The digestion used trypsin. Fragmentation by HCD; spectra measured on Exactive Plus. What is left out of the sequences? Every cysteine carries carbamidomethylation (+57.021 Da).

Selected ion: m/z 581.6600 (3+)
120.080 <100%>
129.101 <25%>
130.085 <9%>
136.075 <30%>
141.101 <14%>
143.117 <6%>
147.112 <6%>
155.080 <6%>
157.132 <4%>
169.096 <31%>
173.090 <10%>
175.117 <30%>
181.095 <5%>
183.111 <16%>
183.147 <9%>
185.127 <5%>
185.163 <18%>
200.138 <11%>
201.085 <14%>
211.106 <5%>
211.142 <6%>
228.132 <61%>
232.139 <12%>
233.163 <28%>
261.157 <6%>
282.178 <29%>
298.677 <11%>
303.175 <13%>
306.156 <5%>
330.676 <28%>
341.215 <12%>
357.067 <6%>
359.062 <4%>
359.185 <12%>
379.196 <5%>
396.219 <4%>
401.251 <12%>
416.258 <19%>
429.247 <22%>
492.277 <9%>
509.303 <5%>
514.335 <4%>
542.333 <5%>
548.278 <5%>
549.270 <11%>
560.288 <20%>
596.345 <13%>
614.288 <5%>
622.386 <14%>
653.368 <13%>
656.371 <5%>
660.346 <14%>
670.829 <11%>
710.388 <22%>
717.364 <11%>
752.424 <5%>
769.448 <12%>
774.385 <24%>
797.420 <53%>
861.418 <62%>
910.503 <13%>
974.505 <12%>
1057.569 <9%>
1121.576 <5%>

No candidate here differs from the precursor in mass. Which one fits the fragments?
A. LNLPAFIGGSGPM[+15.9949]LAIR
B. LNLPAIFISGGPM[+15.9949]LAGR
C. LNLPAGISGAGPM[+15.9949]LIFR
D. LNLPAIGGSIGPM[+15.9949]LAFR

B

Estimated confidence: 99%
Peak annotations:
- y_1 +R, 175.117
- y_2 +G, 232.139
- y_3 +A, 303.175
- y_4 +L, 416.258
- y_6 +PM[+15.9949], 660.346
- y_6^2+, 330.676
- y_7 +G, 717.364
- y_7^2+, 359.185
- y_8 +G, 774.385
- y_9 +S, 861.418
- y_10 +I, 974.505
- y_11 +F, 1121.576
- b_2 +LN, 228.132
- b_3 +L, 341.215
- b_5 +PA, 509.303
- b_6 +I, 622.386
- b_7 +F, 769.448
- y_6-CH4SO, 596.345
- y_6-CH4SO^2+, 298.677
- y_7-CH4SO, 653.368
- y_8-CH4SO, 710.388
- y_9-CH4SO, 797.420
- y_10-CH4SO, 910.503
- y_11-CH4SO, 1057.569
- b_2-NH3, 211.106
- b_5-NH3, 492.277
- b_7-NH3, 752.424
- a_2, 200.138
- PA-CO internal, 141.101
- GP internal, 155.080
- AI-CO internal, 157.132
- PA internal, 169.096
- LP-CO internal, 183.147
- AI internal, 185.127
- LP internal, 211.142
- IF-CO internal, 233.163
- IF internal, 261.157
- LPA internal, 282.178
- NLPA internal, 396.219
- PAIF internal, 429.247
- F immonium, 120.080